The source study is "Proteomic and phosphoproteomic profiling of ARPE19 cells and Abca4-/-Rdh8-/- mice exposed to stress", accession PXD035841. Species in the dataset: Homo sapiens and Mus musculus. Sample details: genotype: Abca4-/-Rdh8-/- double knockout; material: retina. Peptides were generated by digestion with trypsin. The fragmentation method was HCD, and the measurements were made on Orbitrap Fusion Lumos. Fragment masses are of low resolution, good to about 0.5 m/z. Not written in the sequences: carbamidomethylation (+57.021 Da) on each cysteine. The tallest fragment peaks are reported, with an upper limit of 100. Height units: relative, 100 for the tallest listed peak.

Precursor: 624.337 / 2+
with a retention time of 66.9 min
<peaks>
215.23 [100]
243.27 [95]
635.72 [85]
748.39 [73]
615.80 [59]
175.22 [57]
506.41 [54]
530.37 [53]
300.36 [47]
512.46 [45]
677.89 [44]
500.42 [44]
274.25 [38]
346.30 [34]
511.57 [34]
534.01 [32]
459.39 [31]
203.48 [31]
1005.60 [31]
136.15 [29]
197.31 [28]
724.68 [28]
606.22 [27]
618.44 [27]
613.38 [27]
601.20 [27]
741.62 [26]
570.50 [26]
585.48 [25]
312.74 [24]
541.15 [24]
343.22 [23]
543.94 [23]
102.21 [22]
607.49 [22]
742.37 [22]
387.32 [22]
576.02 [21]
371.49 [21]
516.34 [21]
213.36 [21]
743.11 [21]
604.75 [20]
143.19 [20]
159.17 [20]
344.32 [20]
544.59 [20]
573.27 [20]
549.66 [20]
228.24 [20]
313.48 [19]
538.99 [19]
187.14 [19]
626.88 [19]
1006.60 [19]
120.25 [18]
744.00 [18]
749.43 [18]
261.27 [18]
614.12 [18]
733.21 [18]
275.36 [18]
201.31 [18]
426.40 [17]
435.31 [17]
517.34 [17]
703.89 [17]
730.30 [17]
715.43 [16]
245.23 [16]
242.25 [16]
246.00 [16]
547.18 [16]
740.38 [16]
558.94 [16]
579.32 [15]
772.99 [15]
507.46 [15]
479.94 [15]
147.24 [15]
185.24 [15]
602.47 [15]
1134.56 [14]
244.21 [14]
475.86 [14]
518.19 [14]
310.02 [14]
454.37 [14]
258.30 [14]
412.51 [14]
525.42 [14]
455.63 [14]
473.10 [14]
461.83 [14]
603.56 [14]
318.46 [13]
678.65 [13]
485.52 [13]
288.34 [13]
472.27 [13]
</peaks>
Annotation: imm F 120.25 | y1 175.22 | a2 215.23 | b2 243.27 | y2 288.34 | b3 300.36 | y5^2 318.46 | y3 435.31 | b5 500.42 | y4 506.41 | y4 iso1 507.46 | b6 613.38 | precursor-H2O^2 615.80 | y5-NH3 618.44 | y6 748.39 | y6 iso1 749.43 | y9 1005.60 | y9 iso1 1006.60 | y10 1134.56
Sequence: LEGAEIEAFLR, 0.99
Chemical formula: C56H90N14O18 | Theoretical neutral mass: 1246.6558 Da | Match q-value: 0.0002 | Protein: 1-phosphatidylinositol 4,5-bisphosphate phosphodiesterase delta-3 (Plcd3, Q8K2J0) | Location: 234-244 | Taxon: Mus musculus | Observed mass: 1246.659 Da | Order taken from the database: A4-E5